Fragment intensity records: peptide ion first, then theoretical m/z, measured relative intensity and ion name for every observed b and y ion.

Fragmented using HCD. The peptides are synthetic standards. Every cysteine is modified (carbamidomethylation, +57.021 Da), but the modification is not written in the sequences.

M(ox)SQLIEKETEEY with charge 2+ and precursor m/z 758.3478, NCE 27
182.081 67 y1
235.075 47 b2
311.124 24 y2
363.133 100 b3
440.166 4 y3
476.217 79 b4
541.214 4 y4
589.301 38 b5
603.290 5 b10++
667.811 7 b11++
718.344 21 b6
798.352 27 y6
927.394 45 y7
975.482 11 b8
1040.478 32 y8
1076.529 5 b9
1153.562 18 y9
1205.572 13 b10
1281.621 4 y10
1334.614 3 b11

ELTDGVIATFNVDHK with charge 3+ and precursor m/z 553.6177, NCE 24
147.113 6 y1
243.134 11 b2
284.172 4 y2
380.193 2 y6++
399.199 3 y3
430.717 8 y7++
466.235 10 y8++
498.267 3 y4
522.777 32 y9++
572.311 7 y10++
600.822 48 y11++
612.310 6 y5
658.336 33 y12++
708.859 100 y13++
756.870 5 b14++
759.378 8 y6
765.402 3 y14++
860.426 14 y7
931.463 19 y8
1044.547 9 y9

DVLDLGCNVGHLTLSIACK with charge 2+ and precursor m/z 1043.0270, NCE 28
147.113 1 y1
215.103 2 b2
307.143 4 y2
378.181 5 y3
443.214 4 b4
578.297 2 y5
765.382 4 y14++
792.428 2 y7
821.924 8 y15++
879.437 6 y16++
905.512 1 y8
935.979 2 y17++
985.514 5 y18++
986.461 2 b9
1042.571 100 y9
1099.593 4 y10
1312.704 2 y12
1529.756 2 y14

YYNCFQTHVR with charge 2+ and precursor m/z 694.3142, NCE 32
175.119 27 y1
274.187 21 y2
327.134 29 b2
394.214 5 y6++
411.246 26 y3
441.177 12 b3
474.229 13 y7++
512.294 42 y4
531.251 30 y8++
601.208 4 b4
612.783 19 y9++
640.353 47 y5
748.276 1 b5
787.421 58 y6
876.334 1 b6
947.452 54 y7
977.382 1 b7
1061.495 100 y8
1114.441 2 b8
1213.510 2 b9
1224.558 12 y9

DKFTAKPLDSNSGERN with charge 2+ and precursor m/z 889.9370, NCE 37
133.061 1 y1
244.129 20 b2
289.162 7 y2
391.198 17 b3
475.226 4 y4
492.245 9 b4
544.752 2 y10++
562.258 4 y5
563.282 9 b5
608.799 4 y11++
676.301 3 y6
691.377 6 b6
694.842 2 y13++
763.333 39 y7
768.376 3 y14++
823.910 2 b15++
832.424 2 y15++
878.360 8 y8
991.444 6 y9
1088.497 100 y10
1216.592 11 y11
1217.616 4 b11
1287.629 8 y12
1388.676 4 y13

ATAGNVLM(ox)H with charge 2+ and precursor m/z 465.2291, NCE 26
156.077 30 y1
173.092 53 b2
244.129 1 b3
301.151 4 b4
303.112 22 y2
315.157 4 y5++
343.668 3 y6++
379.187 20 y7++
415.194 2 b5
416.196 44 y3
429.711 19 y8++
514.262 3 b6
515.265 19 y4
627.346 1 b7
629.308 17 y5
686.329 68 y6
757.366 100 y7
858.414 4 y8

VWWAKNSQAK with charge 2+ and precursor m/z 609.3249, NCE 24
147.113 10 y1
218.150 8 y2
286.155 67 b2
346.208 1 y3
433.241 4 y4
466.751 92 y8++
472.234 15 b3
500.754 2 b8++
536.272 1 b9++
543.271 10 b4
547.283 17 y5
559.791 64 y9++
671.366 1 b5
675.378 24 y6
746.416 48 y7
785.409 1 b6
932.495 100 y8
1000.500 5 b8
1071.537 6 b9
1118.574 2 y9

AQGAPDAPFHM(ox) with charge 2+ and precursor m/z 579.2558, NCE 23
166.053 1 y1
200.103 27 b2
257.124 23 b3
303.112 2 y2
328.162 42 b4
415.679 9 y7++
451.197 1 y8++
479.708 1 y9++
540.241 1 b6
543.737 2 y10++
547.233 11 y4
611.278 4 b7
618.270 8 y5
733.297 2 y6
830.350 100 y7
901.387 4 y8
958.409 46 y9
992.458 1 b10